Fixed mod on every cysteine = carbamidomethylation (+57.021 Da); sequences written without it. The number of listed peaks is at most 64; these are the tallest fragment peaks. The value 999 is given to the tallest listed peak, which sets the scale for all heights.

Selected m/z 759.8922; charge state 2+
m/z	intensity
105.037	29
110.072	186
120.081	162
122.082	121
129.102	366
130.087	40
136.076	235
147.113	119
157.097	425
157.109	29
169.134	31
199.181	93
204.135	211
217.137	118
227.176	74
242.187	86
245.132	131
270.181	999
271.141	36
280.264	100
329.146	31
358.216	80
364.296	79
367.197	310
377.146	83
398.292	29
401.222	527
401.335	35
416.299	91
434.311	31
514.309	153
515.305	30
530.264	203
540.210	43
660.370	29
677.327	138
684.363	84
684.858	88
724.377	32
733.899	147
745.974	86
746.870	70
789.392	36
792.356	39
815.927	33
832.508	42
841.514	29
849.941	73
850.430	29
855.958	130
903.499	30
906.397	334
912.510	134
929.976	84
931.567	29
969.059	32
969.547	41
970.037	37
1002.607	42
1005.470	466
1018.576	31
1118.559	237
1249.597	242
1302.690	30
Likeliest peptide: (carb)-LIMLVNDFYYGK
Confidence: highly likely
Modified residues: carbamylation on the N-terminus
Formula: C72H107N15O19S
Calculated mass: 1517.7588 Da
Matched intensity: 71%
Bond coverage: 11 of 11
Explained peaks:
120.08 immonium F
129.10 a1
130.09 y1-NH3
136.08 immonium Y
147.11 y1
157.10 b1
204.14 y2
217.14 int. IM-CO
242.19 a2
245.13 int. IM
270.18 b2
329.15 int. VND
358.22 int. IML
367.20 y3
377.15 int. NDF
401.22 b3
514.31 b4
530.26 y4
540.21 int. NDFY
677.33 y5
792.36 y6
906.40 y7
1005.47 y8
1118.56 y9
1249.60 y10

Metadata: Derived from Homo sapiens. Experimental condition: strain: U2OS; treatment: hydroxyurea; time: 24 h; extract: His10-SUMO-2 conjugate purification (denaturing). Protein digestion was performed with trypsin. The spectra were recorded with HCD fragmentation.